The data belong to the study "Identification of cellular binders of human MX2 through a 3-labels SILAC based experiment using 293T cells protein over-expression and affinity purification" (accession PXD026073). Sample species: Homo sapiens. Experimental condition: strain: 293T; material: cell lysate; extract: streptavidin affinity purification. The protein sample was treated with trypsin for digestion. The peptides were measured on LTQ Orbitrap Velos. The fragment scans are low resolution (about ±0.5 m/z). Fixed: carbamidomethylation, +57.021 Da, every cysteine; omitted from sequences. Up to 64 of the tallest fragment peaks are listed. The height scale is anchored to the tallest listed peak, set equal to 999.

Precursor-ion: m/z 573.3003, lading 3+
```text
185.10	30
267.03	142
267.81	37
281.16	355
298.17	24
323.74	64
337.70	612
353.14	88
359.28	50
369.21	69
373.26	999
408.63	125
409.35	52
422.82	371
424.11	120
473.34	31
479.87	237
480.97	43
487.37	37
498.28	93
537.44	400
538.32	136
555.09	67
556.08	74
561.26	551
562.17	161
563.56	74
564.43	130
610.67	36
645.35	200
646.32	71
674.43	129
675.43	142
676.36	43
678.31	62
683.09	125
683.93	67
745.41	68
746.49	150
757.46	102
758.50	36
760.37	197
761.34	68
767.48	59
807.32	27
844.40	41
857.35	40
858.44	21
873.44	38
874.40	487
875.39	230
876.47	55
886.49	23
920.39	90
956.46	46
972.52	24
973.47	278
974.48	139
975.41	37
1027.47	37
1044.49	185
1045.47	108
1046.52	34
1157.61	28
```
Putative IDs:
* R[Label:13C(6)15N(4)]GEAHLAVNDFELAR[Label:13C(6)15N(4)] (prob. 0.99)
Modifications: a heavy SILAC label on R1 and a heavy SILAC label on R15; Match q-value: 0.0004; Observed mass: 1716.879 Da; Residues whose order the peaks leave open: R1-E3, L13-A14
Peak annotations: y1 (185.10), b5(2+) (281.16), b6(2+) (337.70), b3 (353.14), y3 (369.21), b7(2+) (373.26), b8(2+) (422.82), b4 (424.11), b9(2+) (479.87), y8(2+) (487.37), y4 (498.28), b10(2+) (537.44), b5 (561.26), b5+i (562.17), y5 (645.35), b6 (674.43), b12(2+) (675.43), b7 (745.41), y6 (760.37), y6+i (761.34), b8 (844.40), y7-NH3 (857.35), y7-NH3+i (858.44), y7 (874.40), y7+i (875.39), y8-NH3 (956.46), y8 (973.47), y8+i (974.48), y9-NH3 (1027.47), y9 (1044.49), y9+i (1045.47), y10 (1157.61)